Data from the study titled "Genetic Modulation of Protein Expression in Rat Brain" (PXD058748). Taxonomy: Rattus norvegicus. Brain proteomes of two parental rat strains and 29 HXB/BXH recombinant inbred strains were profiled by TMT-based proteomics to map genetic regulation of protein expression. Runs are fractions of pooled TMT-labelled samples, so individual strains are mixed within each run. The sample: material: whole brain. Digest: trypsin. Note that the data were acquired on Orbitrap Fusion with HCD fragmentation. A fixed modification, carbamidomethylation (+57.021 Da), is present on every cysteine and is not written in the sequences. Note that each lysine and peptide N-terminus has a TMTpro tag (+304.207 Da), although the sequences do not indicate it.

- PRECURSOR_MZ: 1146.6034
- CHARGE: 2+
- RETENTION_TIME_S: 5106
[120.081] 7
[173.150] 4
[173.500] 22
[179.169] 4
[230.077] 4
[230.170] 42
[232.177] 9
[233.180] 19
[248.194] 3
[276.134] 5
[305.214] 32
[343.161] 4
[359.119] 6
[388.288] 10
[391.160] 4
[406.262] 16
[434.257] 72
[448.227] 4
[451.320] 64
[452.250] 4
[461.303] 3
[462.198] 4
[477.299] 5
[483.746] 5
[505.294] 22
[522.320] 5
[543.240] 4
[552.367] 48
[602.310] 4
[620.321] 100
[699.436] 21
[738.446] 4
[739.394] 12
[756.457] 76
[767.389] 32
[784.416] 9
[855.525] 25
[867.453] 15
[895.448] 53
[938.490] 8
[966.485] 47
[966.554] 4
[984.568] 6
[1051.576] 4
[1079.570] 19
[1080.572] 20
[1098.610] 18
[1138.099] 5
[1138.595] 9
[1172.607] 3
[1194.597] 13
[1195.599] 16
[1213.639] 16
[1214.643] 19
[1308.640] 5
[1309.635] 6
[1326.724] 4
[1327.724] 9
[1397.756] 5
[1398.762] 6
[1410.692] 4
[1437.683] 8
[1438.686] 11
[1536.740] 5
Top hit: EADFQAIDNEVGFTK
Conf.: firm, 99%
Formula: C90[13C]14H160N20[15N]4O33
Monoisotopic mass: 2291.1931 Da
Share of listed intensity explained: 84%
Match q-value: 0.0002
Protein match: STE20-like serine/threonine-protein kinase (Slk, O08815)
Fragment matches:
- 451.320: y1
- 552.367: y2
- 699.436: y3
- 756.457: y4
- 855.525: y5
- 984.568: y6
- 1098.610: y7
- 1213.639: y8
- 1326.724: y9
- 1397.756: y10
- 434.257: b1
- 505.294: b2
- 620.321: b3
- 767.389: b4
- 895.448: b5
- 966.485: b6
- 1079.570: b7
- 1194.597: b8
- 1308.640: b9
- 1437.683: b10
- 1536.740: b11
- 738.446: y4-H2O
- 966.554: y6-H2O
- 602.310: b3-H2O
- 406.262: a1
- 477.299: a2
- 739.394: a4
- 867.453: a5
- 938.490: a6
- 1051.576: a7
- 1138.099: precursor-NH3²⁺
- 230.077: int DN
- 276.134: int FQ
- 343.161: int IDN
- 359.119: int DNE
- 391.160: int DFQ
- 462.198: int ADFQ
- 120.081: immonium F
- 305.214: intact tag
- 1080.572: b7 isotope
- 1138.595: precursor-NH3²⁺ isotope
- 1195.599: b8 isotope
- 1214.643: y8 isotope
- 1309.635: b9 isotope
- 1398.762: y10 isotope
- 1438.686: b10 isotope